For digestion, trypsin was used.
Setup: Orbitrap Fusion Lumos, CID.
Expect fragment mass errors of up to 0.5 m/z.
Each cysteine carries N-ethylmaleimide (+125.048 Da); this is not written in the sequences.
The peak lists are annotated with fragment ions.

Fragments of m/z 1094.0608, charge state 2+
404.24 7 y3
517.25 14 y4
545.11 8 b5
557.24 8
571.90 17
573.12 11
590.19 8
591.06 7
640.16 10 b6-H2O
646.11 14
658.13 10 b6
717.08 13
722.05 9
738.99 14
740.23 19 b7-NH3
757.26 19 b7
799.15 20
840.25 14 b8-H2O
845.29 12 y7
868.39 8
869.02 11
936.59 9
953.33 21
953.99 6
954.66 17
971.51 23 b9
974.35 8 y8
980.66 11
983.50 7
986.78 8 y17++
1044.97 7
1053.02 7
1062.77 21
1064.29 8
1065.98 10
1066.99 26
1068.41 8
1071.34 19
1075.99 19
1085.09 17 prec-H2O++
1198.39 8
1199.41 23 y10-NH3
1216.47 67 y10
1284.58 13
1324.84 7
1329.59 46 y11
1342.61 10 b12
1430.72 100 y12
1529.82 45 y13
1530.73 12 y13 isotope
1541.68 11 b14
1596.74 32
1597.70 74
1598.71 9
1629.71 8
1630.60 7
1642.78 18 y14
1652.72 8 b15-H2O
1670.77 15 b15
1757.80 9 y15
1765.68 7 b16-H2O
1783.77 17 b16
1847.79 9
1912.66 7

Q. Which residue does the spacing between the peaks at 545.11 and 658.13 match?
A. The gap amounts to 113.02; the matching residue is leucine or isoleucine (L/I) at residue mass 113.08.

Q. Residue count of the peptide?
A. Residues: 19.

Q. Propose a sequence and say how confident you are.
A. LTNTDIVTLQNEQAELEQK (very high, 99%)

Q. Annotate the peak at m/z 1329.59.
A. Identity of m/z 1329.59: y11 - the last 11 residues (LQNEQAELEQK), charge 1+.

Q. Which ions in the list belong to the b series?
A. b5, b6, b7, b9, b12, b14, b15 and b16.